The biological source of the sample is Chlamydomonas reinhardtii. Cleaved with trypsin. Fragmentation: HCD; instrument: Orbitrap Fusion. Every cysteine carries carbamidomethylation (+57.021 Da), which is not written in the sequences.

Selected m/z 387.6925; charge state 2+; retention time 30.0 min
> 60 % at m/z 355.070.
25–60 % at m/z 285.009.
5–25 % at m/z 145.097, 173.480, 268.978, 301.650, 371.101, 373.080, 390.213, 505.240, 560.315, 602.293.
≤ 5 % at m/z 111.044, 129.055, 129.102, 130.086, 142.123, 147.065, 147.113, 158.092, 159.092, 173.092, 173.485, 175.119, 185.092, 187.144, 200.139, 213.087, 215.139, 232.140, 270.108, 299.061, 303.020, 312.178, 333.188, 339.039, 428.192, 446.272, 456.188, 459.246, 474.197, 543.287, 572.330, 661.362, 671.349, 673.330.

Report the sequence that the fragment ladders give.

The precursor m/z of 387.6925 at charge 2+ translates to a neutral mass of 773.370 Da.

Stepping through the y ions from the C-terminus, beginning from water plus a proton (19.018):
y1 147.113: +128.095 = K
y2 333.188: +186.075 = W
y3 390.213: +57.025 = G
y4 505.240: +115.027 = D
y5 602.293: +97.053 = P
y6 673.330: +71.037 = A
Delta mass, final y ion to intact peptide (MH+): 101.05 = T

Spectrum assigned to TAPDGWK (calc. 773.371 Da).

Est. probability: 99%
Explained peaks: 147.113 -> y(1) | 333.188 -> y(2) | 390.213 -> y(3) | 505.240 -> y(4) | 602.293 -> y(5) | 301.650 -> y(5)^2+ | 673.330 -> y(6) | 173.092 -> b(2) | 129.102 -> y(1)-H2O | 130.086 -> y(1)-NH3 | 145.097 -> a(2) | 270.108 -> int(PDG) | 456.188 -> int(PDGW) | 159.092 -> Imm-W